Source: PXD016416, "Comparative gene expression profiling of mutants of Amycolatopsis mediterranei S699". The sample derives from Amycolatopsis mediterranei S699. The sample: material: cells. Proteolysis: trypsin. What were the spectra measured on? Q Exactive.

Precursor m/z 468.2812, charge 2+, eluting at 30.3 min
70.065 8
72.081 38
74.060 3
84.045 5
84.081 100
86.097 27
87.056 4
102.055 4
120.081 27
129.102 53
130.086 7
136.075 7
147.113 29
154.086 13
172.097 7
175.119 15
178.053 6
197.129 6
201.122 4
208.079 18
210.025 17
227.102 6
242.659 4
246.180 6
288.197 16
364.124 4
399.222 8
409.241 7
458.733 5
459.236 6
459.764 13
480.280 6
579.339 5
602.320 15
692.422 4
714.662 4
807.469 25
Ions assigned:
mz,ion
147.113,y1 +K
246.180,y2 +V
409.241,y3 +Y
480.280,y4 +A
579.339,y5 +V
692.422,y6 +I
807.469,y7 +D
129.102,y1-18
130.086,y1-17
227.102,b2-17
459.764,p-17^2+
399.222,internal-DIVA
72.081,imm(V)
84.081,imm(K-17)
86.097,imm(L/I)
136.075,imm(Y)
ID: KDIVAYVK [near certain, 99%]
PTMs: none; Chemical formula: C44H74N10O12; Calculated mass: 934.5488 Da; Intensity explained: 64%; Bond coverage: 7 of 7; Taxon: Amycolatopsis mediterranei